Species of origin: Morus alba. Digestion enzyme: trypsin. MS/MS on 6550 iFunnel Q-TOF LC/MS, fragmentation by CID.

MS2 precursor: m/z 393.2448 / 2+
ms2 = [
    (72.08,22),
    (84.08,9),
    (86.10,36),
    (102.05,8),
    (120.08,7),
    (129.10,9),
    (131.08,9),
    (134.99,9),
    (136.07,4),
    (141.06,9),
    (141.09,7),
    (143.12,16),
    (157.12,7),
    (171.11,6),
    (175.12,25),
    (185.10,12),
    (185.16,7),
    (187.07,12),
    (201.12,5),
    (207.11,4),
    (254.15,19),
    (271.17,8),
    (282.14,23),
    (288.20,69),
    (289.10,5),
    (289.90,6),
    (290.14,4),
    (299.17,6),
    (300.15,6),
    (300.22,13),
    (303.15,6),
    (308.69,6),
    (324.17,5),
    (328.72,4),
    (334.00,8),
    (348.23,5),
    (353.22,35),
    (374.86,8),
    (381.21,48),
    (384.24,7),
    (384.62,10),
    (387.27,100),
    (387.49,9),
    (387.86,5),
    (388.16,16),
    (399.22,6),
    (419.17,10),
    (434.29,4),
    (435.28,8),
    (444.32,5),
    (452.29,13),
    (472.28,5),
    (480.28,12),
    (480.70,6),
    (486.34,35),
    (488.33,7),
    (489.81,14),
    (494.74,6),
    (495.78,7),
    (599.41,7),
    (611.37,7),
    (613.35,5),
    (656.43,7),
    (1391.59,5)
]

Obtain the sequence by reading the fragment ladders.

The precursor at m/z 393.2448 with charge 2+ has a neutral mass of 784.475 Da.

The y ions, taken from the C-terminus, build up from water plus a proton (19.018):
y1 175.12: +156.10 = R
y2 288.20: +113.08 = L/I
y3 387.27: +99.07 = V
y4 486.34: +99.07 = V
y5 599.41: +113.07 = L/I
y6 656.43: +57.02 = G
Interval from the last y ion to the full peptide (MH+): 129.05 = E

The b ions, taken from the N-terminus, build up from a proton (1.007):
b 187.07: +186.06 = a gap that could be W, or A + D, or E + G
b 300.15: +113.08 = L/I
b 399.22: +99.07 = V
b 611.37: +212.15 = a gap that could be L/I + V
Beyond the last b ion, up to the whole peptide (MH+, less water): 156.10 = R

The matching sequence is EGLVVLR, which has a calculated mass of 784.481 Da. The ladders do not distinguish L from I.

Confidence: 0.90
Explained peaks:
72.08,imm V
86.10,imm L/I
102.05,a1+
175.12,y1+
187.07,b2+
271.17,y2-NH3+
282.14,b3-H2O+
288.20,y2+
300.15,b3+
300.22,y5++
328.72,y6++
381.21,b4-H2O+
384.24,precursor-H2O++
387.27,y3+
399.22,b4+
480.28,b5-H2O+
486.34,y4+
599.41,y5+
611.37,b6+
656.43,y6+